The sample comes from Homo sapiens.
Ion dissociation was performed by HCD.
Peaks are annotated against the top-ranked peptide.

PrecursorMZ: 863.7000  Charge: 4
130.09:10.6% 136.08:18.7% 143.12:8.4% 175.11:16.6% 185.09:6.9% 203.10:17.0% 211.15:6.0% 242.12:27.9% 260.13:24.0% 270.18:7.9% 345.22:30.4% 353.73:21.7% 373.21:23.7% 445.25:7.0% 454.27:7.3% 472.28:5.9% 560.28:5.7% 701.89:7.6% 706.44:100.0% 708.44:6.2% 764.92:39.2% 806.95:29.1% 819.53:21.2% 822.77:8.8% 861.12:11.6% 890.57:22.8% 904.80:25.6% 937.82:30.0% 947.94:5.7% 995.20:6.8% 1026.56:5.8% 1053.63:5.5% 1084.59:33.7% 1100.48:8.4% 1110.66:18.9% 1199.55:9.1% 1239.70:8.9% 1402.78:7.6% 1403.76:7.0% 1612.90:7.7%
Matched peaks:
m/z 706.44: y6
m/z 353.73: y6(2+)
m/z 819.53: y7 +L
m/z 890.57: y8 +A
m/z 1053.63: y9 +Y
m/z 1110.66: y10 +G
m/z 1239.70: y11 +E
m/z 701.89: y12(2+) +Y
m/z 1612.90: y14 +PI
m/z 806.95: y14(2+)
m/z 242.12: TTG-H2O internal
m/z 260.13: TTG internal
m/z 270.18: GIV internal
m/z 373.21: TTGI internal
m/z 445.25: YALP internal
m/z 560.28: PIYEG internal
m/z 136.08: imm Y
Proposed peptide: (+43.01)-GRTTGIVMDSGDGVTHIVPIYEGYALPHAILR [0.90]
Modifications: carbamylation on the N-terminus | Elemental formula: C153H243N43O46S | Precursor error: -0.3 ppm | Explained intensity: 53% | Bonds covered: 8 of 31 | From protein: Beta-actin-like protein 2 (ACTBL2, Q562R1) | Organism: Homo sapiens | Precursor neutral mass: 3450.771 Da | Residues the ladder does not order: G1-V18, P19-I20, P27-R32